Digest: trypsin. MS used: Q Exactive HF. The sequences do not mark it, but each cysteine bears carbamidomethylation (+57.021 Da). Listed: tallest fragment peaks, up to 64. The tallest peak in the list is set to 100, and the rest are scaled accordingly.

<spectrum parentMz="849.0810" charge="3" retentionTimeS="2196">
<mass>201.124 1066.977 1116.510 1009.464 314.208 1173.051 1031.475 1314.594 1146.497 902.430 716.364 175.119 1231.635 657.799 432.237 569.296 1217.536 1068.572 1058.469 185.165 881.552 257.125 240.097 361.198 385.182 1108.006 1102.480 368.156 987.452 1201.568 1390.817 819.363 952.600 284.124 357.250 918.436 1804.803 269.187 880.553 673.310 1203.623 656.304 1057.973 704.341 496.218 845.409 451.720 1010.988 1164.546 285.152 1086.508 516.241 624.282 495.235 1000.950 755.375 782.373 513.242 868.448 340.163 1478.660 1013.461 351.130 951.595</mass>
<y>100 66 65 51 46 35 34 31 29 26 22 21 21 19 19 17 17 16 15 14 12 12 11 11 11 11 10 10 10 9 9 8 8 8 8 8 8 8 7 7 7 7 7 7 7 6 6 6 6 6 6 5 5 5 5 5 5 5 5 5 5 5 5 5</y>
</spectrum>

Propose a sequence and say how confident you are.
SLLVN(+0.98)GRPTEYPADEGEFHAWR (firm, 99%)

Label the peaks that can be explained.
175.119 [y_1]; 201.124 [b_2]; 284.124 [PAD internal]; 285.152 [y_4++]; 314.208 [b_3]; 361.198 [y_2]; 432.237 [y_3]; 451.720 [y_7++]; 516.241 [y_8++]; 569.296 [y_4]; 657.799 [y_11++]; 716.364 [y_5]; 782.373 [y_20+++]; 845.409 [y_6]; 902.430 [y_7]; 1000.950 [y_17-NH3++]; 1009.464 [y_17++]; 1013.461 [y_8-H2O]; 1031.475 [y_8]; 1057.973 [y_18-H2O++]; 1058.469 [y_18-NH3++]; 1066.977 [y_18++]; 1068.572 [b_10]; 1108.006 [y_19-NH3++]; 1116.510 [y_19++]; 1146.497 [y_9]; 1164.546 [y_20-NH3++]; 1173.051 [y_20++]; 1217.536 [y_10]; 1231.635 [b_11]; 1314.594 [y_11]; 1804.803 [y_15]